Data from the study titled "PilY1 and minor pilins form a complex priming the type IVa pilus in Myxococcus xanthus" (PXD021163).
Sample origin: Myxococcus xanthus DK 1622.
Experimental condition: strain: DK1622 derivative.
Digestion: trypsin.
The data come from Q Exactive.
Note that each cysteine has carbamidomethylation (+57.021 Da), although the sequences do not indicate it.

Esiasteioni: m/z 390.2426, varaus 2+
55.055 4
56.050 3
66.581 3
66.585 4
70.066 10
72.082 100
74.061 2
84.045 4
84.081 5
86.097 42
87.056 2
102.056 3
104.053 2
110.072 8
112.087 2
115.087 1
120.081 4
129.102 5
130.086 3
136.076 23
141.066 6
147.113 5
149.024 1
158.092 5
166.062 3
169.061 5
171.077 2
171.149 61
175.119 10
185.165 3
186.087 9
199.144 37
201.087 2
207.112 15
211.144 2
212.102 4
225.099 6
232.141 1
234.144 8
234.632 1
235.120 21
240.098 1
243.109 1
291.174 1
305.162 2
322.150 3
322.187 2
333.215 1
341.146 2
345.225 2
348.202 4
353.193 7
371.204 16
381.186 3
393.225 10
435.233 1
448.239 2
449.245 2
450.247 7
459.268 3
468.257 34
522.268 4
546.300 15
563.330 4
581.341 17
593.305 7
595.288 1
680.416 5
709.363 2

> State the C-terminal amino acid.
K, lysine.

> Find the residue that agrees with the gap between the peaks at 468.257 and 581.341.
Taking the difference yields 113.084, in agreement with leucine or isoleucine (L/I), residue mass 113.084.

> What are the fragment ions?
70.066 imm(P), 72.082 imm(V), 84.081 imm(K-NH3), 86.097 imm(L/I), 110.072 imm(H), 129.102 y1-H2O, 130.086 y1-NH3, 147.113 y1, 171.149 a2, 199.144 b2, 211.144 int(IP), 225.099 int(HS), 234.144 y2, 234.632 y4 2+, 235.120 int(PH), 291.174 y5 2+, 322.150 int(PHS), 348.202 int(IPH), 353.193 y3-H2O, 371.204 y3, 435.233 int(IPHS), 450.247 y4-H2O, 468.257 y4, 563.330 y5-H2O, 581.341 y5, 680.416 y6

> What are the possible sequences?
1. VVIPHSK	99%
Likely co-fragmented peptide: AYSNLGR, 2+, precursor 390.70. Ions: 175.119 y1, 232.141 y2, 345.225 y3, 459.268 y4, 546.300 y5, 709.363 y6